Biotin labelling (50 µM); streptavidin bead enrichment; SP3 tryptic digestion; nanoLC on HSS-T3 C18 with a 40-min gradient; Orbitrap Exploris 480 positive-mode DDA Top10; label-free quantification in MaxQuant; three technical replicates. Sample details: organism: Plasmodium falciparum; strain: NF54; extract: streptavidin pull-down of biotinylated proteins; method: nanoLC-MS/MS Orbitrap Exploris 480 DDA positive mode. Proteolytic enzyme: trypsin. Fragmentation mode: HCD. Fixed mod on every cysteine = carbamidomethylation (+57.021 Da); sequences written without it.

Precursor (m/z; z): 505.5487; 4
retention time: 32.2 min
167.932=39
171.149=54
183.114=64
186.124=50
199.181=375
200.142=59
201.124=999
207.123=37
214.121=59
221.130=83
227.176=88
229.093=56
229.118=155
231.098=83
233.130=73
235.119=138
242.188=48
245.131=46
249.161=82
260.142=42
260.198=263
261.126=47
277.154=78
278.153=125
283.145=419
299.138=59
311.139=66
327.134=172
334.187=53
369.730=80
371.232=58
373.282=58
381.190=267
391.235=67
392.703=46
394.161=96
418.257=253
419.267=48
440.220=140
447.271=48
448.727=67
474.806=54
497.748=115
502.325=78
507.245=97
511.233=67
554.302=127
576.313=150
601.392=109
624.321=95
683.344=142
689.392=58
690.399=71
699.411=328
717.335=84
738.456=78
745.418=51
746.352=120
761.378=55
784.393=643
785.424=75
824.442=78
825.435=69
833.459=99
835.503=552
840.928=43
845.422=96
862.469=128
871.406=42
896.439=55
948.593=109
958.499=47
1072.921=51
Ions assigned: 260.198 -> y2; 502.325 -> y4; 601.392 -> y5; 738.456 -> y6; 369.730 -> y6(2+); 835.503 -> y7; 418.257 -> y7(2+); 948.593 -> y8; 474.806 -> y8(2+); 227.176 -> b2; 242.188 -> y2-18; 371.232 -> y3-18; 824.442 -> y14-17(2+); 199.181 -> a2; 334.187 -> int(PHV); 447.271 -> int(VIPH); 576.313 -> int(PHVLE)
Leading candidate: IIKPYENNVIPHVLEIK, probability 90%
PTMs: none
Elemental formula: C95H155N23O25
Calculated monoisotopic mass: 2018.1564 Da
Error: +4.6 ppm
Cleavages seen: 7 of 16